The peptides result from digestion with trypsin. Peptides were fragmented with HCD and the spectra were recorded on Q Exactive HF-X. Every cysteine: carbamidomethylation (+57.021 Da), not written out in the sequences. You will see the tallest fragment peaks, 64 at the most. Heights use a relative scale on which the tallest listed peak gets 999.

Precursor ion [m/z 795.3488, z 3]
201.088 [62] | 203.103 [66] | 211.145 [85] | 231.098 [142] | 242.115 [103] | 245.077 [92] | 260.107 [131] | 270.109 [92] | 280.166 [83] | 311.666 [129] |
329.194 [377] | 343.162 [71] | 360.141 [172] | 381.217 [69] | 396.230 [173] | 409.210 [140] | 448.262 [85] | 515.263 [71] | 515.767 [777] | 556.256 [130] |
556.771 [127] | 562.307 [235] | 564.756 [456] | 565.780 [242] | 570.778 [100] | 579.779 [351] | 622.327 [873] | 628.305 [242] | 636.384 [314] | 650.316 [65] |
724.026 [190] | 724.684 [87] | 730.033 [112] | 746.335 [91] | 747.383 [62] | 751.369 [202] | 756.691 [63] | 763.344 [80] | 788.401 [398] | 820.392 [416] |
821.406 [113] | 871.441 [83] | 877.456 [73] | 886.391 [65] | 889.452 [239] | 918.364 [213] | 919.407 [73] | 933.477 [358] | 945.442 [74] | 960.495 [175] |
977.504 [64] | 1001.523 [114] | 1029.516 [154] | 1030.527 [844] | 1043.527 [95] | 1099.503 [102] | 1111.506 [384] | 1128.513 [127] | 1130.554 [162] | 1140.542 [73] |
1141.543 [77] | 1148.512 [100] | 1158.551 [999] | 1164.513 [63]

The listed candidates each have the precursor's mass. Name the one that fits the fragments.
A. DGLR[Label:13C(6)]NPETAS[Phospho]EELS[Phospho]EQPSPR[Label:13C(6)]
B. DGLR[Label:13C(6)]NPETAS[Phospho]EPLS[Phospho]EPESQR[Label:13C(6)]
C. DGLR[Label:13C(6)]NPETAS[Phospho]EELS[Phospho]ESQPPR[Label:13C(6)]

B - DGLR[Label:13C(6)]NPETAS[Phospho]EPLS[Phospho]EPESQR[Label:13C(6)].

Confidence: almost certain, 98%
Labelled peaks: 203.103 -> int. ET-CO | 211.145 -> int. PL | 231.098 -> int. ET | 311.666 -> y5++ | 396.230 -> y3 | 448.262 -> b4 | 515.263 -> b10-H3PO4++ | 515.767 -> y9-H3PO4++ | 562.307 -> b5 | 564.756 -> y9++ | 579.779 -> b11-H3PO4++ | 622.327 -> y5 | 628.305 -> b12-H3PO4++ | 751.369 -> y6 | 788.401 -> b7 | 820.392 -> y7-H3PO4 | 871.441 -> b8-H2O | 889.452 -> b8 | 918.364 -> y7 | 933.477 -> y8-H3PO4 | 960.495 -> b9 | 1029.516 -> b10-H3PO4 | 1030.527 -> y9-H3PO4 | 1128.513 -> y9 | 1158.551 -> b11-H3PO4